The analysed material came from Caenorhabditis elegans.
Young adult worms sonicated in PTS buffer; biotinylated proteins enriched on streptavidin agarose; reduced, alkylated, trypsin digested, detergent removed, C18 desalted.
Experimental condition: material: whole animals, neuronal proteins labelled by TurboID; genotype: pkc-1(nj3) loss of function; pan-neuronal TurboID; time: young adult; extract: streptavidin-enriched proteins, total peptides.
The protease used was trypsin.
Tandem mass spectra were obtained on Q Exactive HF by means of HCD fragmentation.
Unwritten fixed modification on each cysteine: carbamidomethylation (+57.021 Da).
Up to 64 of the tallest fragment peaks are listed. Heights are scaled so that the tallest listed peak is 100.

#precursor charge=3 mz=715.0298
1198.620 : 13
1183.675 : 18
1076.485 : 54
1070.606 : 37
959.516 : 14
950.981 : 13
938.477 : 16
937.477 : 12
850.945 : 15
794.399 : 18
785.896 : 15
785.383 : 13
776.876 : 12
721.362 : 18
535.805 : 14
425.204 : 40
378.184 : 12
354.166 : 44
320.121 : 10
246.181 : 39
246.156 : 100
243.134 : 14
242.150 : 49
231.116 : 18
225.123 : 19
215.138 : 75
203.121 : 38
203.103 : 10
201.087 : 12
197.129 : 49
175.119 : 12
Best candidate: ELEALEQEELDKELLDAR
Confidence in the match: high, 90%
Chemical formula: C91H151N23O36
Matched intensity: 48%
Cleavages seen: 6 of 17
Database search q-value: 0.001
Measured neutral mass: 2142.068 Da
Order not fixed by the main ion series: E1-L2, E3-A4, E6-L10, D11-D16
Identified fragments:
mz,ion
246.156,y2
215.138,a2
354.166,b3-H2O
425.204,b4-H2O
225.123,b2-H2O
721.362,y12-NH3^2
794.399,y13^2
850.945,y14^2
959.516,y8
243.134,b2
950.981,y16^2
201.087,internal-EA
175.119,y1